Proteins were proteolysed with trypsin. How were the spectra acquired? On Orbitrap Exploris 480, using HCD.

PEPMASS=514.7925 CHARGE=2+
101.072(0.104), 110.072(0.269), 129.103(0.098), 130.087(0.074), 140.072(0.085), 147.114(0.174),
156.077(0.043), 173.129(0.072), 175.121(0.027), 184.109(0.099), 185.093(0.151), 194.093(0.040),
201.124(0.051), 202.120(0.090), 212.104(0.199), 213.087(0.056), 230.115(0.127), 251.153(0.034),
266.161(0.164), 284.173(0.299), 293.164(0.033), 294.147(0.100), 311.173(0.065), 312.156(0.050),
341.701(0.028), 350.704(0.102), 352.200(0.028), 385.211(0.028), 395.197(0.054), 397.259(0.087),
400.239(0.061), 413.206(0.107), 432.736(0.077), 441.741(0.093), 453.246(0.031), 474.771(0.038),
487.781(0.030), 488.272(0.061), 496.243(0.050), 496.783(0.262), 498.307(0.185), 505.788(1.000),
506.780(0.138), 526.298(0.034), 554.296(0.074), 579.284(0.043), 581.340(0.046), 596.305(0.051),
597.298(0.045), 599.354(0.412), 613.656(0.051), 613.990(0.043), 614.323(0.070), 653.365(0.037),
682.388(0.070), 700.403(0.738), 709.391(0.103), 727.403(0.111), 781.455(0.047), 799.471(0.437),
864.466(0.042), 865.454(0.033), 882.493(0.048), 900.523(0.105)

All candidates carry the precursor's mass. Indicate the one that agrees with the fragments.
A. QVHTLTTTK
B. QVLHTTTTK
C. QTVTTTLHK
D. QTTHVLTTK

C, that is, QTVTTTLHK.

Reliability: very high
Marked peaks: 505.788 -> parent-H2O++, 700.403 -> y6, 799.471 -> y7, 599.354 -> y5, 284.173 -> y2, 110.072 -> imm(H), 212.104 -> b2-H2O, 498.307 -> y4, 147.114 -> y1, 266.161 -> y2-H2O, 230.115 -> b2, 727.403 -> b7-H2O, 413.206 -> b4-NH3, 900.523 -> y8, 101.072 -> a1, 350.704 -> y6++, 129.103 -> y1-H2O, 441.741 -> b8++, 202.120 -> a2, 397.259 -> y3, 432.736 -> b8-H2O++, 130.087 -> y1-NH3, 173.129 -> int TV-CO, 682.388 -> y6-H2O, 614.323 -> b6-H2O, 311.173 -> b3-H2O, 400.239 -> y7++, 213.087 -> b2-NH3, 201.124 -> int TV, 312.156 -> b3-NH3, 781.455 -> y7-H2O, 581.340 -> y5-H2O, 864.466 -> b8-H2O, 251.153 -> int LH, 865.454 -> b8-NH3, 453.246 -> int TTLH, 352.200 -> int TLH, 341.701 -> y6-H2O++